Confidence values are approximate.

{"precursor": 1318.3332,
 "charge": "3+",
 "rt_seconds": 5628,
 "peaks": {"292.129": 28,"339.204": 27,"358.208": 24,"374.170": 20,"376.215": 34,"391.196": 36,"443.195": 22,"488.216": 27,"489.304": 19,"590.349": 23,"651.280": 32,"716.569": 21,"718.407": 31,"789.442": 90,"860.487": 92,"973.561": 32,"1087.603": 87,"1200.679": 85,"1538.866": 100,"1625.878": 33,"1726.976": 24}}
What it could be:
1. QYVNYM(ox)NAQLGIHQTYNTATSPLQLNLAAQTIQTK (prob. 90%)
PTMs: oxidation on M6 | Molecular formula: C173H274N48O56S | Theoretical neutral mass: 3951.9789 Da | Mass error: -0.3 ppm | Bonds covered: 13 of 34 | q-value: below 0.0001 | Protein match: Glucosyltransferase-SI (gtfC, P13470) | Species: Streptococcus mutans | Order not shown by the fragments: Q1-Y2, N4-A19, T20-S21, P22-Q24, Q33-K35
Peak labels:
* 1538.866 = y14
* 860.487 = y8
* 789.442 = y7
* 1087.603 = y10
* 1200.679 = y11
* 391.196 = b3
* 376.215 = y3
* 651.280 = b5-NH3
* 973.561 = y9
* 718.407 = y6
* 292.129 = b2
* 488.216 = b4-NH3
* 358.208 = y3-H2O
* 1726.976 = y16
* 590.349 = y5
* 374.170 = b3-NH3
* 489.304 = y4

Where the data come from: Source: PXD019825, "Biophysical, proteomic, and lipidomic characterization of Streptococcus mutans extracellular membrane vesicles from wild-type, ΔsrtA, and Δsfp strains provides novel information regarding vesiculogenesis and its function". The biological source of the sample is Streptococcus mutans serotype C. Cleavage enzyme: trypsin. Analysis was carried out on Q Exactive HF.